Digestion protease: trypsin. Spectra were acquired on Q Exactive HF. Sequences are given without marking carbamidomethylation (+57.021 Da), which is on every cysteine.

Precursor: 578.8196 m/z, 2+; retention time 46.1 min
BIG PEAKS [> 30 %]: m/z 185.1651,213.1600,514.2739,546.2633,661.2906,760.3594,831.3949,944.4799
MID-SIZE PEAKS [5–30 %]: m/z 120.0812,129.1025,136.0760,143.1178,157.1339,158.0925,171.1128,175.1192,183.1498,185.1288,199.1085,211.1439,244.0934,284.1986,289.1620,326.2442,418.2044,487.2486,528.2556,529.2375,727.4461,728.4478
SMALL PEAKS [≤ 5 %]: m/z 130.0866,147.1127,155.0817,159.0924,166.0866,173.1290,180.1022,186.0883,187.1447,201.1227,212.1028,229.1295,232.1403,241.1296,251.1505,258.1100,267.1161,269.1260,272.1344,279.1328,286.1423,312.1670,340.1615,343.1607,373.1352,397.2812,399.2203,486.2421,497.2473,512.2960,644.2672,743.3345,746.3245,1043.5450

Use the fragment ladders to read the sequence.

The precursor is at m/z 578.8196, its charge is 2+, and its neutral mass is 1155.625 Da.

Series: y; read from: C-terminus; start: water plus a proton (19.018):
y1 175.1192: +156.1014 = R
y2 232.1403: +57.0211 = G
y3 289.1620: +57.0217 = G
y4 418.2044: +129.0424 = E
y5 546.2633: +128.0589 = Q
y6 661.2906: +115.0273 = D
y7 760.3594: +99.0688 = V
y8 831.3949: +71.0355 = A
y9 944.4799: +113.0850 = L/I
y10 1043.5450: +99.0651 = V
From the end of the y ladder to the whole peptide (MH+): 113.09 = L/I

b ions read from the N-terminal end; the starting point is a proton (1.007):
b2 213.1600: +212.1527 = possibly L/I + V (order not shown)
b3 326.2442: +113.0842 = L/I
b4 397.2812: +71.0370 = A

For the matched peptide, LVIAVDQEGGR, the calculated mass is 1155.625 Da. The mass differences alone cannot distinguish L from I.

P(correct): 0.99
Annotation: 175.1192 y1, 232.1403 y2, 289.1620 y3, 418.2044 y4, 546.2633 y5, 661.2906 y6, 760.3594 y7, 831.3949 y8, 944.4799 y9, 1043.5450 y10, 213.1600 b2, 326.2442 b3, 397.2812 b4, 158.0925 y1-17, 272.1344 y3-17, 528.2556 y5-18, 529.2375 y5-17, 644.2672 y6-17, 743.3345 y7-17, 185.1651 a2, 143.1178 AV-28 internal, 157.1339 IA-28 internal, 171.1128 AV internal, 185.1288 IA internal, 244.0934 DQ internal, 258.1100 QE internal, 284.1986 VIA internal, 286.1423 AVD internal, 343.1607 VDQ internal, 373.1352 DQE internal